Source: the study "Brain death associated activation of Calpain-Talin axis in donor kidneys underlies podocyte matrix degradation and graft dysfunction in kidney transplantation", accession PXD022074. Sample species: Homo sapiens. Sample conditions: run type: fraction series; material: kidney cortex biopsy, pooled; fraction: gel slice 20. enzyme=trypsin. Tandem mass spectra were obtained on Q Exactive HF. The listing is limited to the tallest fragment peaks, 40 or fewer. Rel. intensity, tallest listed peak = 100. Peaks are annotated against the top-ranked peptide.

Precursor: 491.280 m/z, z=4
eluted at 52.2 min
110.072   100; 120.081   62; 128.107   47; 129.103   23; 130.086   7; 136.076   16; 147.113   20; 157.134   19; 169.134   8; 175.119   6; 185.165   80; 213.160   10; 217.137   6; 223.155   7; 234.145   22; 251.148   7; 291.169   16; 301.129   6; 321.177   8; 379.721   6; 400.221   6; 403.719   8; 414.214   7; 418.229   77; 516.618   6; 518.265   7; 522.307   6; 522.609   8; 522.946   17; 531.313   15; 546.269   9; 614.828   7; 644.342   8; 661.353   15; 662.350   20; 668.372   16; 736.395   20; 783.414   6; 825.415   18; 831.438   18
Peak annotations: 147.11 [y1], 234.15 [y2], 321.18 [y3], 418.23 [y4], 531.31 [y5], 668.37 [y6], 831.44 [y7], 614.83 [y10^2+], 783.41 [y13^2+], 522.61 [y13^3+], 213.16 [b2], 129.10 [y1-H2O], 130.09 [y1-NH3], 400.22 [y4-H2O], 185.17 [a2], 223.16 [internal-LH-CO], 251.15 [internal-LH], 301.13 [internal-YH], 414.21 [internal-IYH], 110.07 [H immonium], 120.08 [F immonium], 136.08 [Y immonium]
Best hit: LVALHTVHFIYHLPSSK - 99%
Elemental formula: C94H144N24O22; Theoretical neutral mass: 1961.0887 Da; Matched intensity: 68%; Protein: N-acetyltransferase 8 (NAT8, Q9UHE5); Residues: 207-223; Observed mass: 1961.091 Da